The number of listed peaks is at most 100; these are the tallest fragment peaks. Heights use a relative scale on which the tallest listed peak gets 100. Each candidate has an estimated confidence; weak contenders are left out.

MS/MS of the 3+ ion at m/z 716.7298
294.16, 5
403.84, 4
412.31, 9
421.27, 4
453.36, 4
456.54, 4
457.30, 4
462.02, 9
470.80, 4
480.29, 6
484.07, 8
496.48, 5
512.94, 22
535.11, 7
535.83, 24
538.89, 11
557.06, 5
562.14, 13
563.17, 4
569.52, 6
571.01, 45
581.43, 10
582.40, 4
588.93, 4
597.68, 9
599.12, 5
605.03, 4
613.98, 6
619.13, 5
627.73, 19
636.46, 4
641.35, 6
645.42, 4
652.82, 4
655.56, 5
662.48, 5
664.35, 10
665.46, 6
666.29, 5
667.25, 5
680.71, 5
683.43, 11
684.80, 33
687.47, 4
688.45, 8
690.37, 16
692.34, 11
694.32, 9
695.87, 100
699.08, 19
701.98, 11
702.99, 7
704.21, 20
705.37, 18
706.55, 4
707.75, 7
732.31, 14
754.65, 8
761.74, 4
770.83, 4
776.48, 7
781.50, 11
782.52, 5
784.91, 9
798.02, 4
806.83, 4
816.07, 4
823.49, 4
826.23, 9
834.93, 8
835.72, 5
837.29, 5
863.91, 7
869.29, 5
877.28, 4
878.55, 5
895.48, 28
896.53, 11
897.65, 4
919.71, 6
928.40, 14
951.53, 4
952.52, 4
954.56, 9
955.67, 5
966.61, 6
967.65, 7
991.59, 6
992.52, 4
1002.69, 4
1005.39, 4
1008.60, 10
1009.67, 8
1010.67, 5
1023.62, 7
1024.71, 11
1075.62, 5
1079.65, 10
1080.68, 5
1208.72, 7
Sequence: (cam)-RAVEKLSVEALNSLTGEFK
Reliability: weak, 60%
Other contenders: RAVEK(cam)LSVEALNSLTGEFK [very weak, 15%]; RAVE(cam)KLSVEALNSLTGEFK [very weak, 10%]
The doubt is over which residue is modified.
Protein: Creatine kinase M-type (Ckm, P07310)
Protein positions: 152-170
Taxon: Mus musculus
Neutral mass: 2147.168 Da
Interpreted peaks under the best match:
b10++ 571.01
b12++ 684.80
y8 895.48
b11++ 627.73
b17++ 928.40
y8 iso1 896.53
y7 781.50
y5 581.43
y9 1008.60
y10 1079.65
y6 694.32
b14++ 784.91
b15-H2O++ 826.23
y14++ or b6 754.65
b15++ 834.93
y9 iso1 1009.67
y11 1208.72
y4 480.29
b5 641.35
y7 iso1 782.52
y10 iso1 1080.68
y2 294.16
b7-H2O 823.49
y5 iso1 582.40

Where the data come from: The biological source of the sample is Mus musculus. The proteins underwent trypsin digestion. The instrument in this experiment was LTQ Orbitrap Elite; ions were fragmented by CID. The fragment scans are low resolution (about ±0.5 m/z).